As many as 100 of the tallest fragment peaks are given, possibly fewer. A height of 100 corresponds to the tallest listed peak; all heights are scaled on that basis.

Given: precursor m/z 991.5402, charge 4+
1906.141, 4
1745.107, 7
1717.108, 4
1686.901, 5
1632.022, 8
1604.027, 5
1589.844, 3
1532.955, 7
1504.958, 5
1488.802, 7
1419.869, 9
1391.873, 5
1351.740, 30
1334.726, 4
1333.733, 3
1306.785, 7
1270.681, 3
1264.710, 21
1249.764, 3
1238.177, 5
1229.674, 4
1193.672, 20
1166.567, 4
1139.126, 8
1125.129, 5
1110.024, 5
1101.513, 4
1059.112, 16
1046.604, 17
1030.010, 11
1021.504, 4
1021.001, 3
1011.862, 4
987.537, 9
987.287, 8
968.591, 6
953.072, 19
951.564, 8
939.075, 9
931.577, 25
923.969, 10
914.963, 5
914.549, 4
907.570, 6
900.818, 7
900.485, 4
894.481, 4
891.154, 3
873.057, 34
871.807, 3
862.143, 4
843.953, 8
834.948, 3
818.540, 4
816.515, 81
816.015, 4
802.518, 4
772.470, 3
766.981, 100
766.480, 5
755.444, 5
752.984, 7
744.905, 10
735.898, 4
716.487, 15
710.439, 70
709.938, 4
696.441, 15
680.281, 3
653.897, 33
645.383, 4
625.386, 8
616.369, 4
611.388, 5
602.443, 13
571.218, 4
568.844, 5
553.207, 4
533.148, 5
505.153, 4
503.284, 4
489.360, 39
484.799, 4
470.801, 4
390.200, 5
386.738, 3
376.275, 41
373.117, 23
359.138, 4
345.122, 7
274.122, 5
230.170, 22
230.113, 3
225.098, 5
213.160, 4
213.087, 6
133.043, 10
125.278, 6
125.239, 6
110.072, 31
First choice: (+229.16)-C(+57.02)LIRPVPALGLLVIC(+57.02)PDC(+57.02)PTHSAFDNTNILK(+229.16)
Probability: 99%
Mods: a TMT 6/10/11-plex tag on the N-terminus, carbamidomethylation on C1, carbamidomethylation on C15, carbamidomethylation on C18 and a TMT 6/10/11-plex tag on K31
Mass error: -0.8 ppm
Intensity explained: 88%
Taxon: Gadus morhua
Measured neutral mass: 3962.132 Da
Peak annotations: [(110.072, "imm H"), (133.043, "imm C(cam)"), (213.087, "internal PD"), (213.160, "internal LV"), (225.098, "internal HS"), (230.170, "intact tag"), (274.122, "internal IC(+57.02)"), (359.138, "internal C(+57.02)PT"), (373.117, "internal C(+57.02)PD"), (376.275, "y1"), (386.738, "b4^2"), (390.200, "b1"), (484.799, "b6^2"), (489.360, "y2"), (503.284, "b2"), (533.148, "internal C(+57.02)PDC(+57.02)"), (568.844, "b8^2"), (571.218, "internal PDC(+57.02)PT"), (602.443, "y3"), (616.369, "b3"), (625.386, "b9^2"), (645.383, "b10-NH3^2"), (653.897, "b10^2"), (710.439, "b11^2"), (716.487, "y4"), (735.898, "y11-H2O^2"), (744.905, "y11^2"), (755.444, "b4-NH3"), (766.981, "b12^2"), (772.470, "b4"), (816.515, "b13^2"), (834.948, "y13-H2O^2"), (843.953, "y13^2"), (873.057, "b14^2"), (900.485, "b22^3"), (900.818, "b22^3+i"), (914.549, "y6-NH3"), (914.963, "y14-H2O^2"), (923.969, "y14^2"), (931.577, "y6"), (951.564, "b6-NH3"), (953.072, "b15^2"), (968.591, "b6"), (987.287, "parent-NH3^4"), (987.537, "parent-NH3^4+i"), (1021.001, "y16-H2O^2"), (1021.504, "y16-NH3^2"), (1030.010, "y16^2"), (1046.604, "y7"), (1059.112, "b17^2"), (1101.513, "y17-NH3^2"), (1110.024, "y17^2"), (1139.126, "b18^2"), (1166.567, "y18^2"), (1193.672, "y8"), (1229.674, "b20-NH3^2"), (1238.177, "b20^2"), (1249.764, "b9"), (1264.710, "y9"), (1306.785, "b10"), (1333.733, "y10-H2O"), (1334.726, "y10-NH3"), (1351.740, "y10"), (1391.873, "a11"), (1419.869, "b11"), (1488.802, "y11"), (1504.958, "a12"), (1532.955, "b12"), (1589.844, "y12"), (1604.027, "a13"), (1632.022, "b13"), (1686.901, "y13"), (1717.108, "a14"), (1745.107, "b14")]

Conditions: Sample origin: Gadus morhua. Sample conditions: material: liver. For digestion, trypsin was used. MS/MS on Q Exactive, fragmentation by HCD.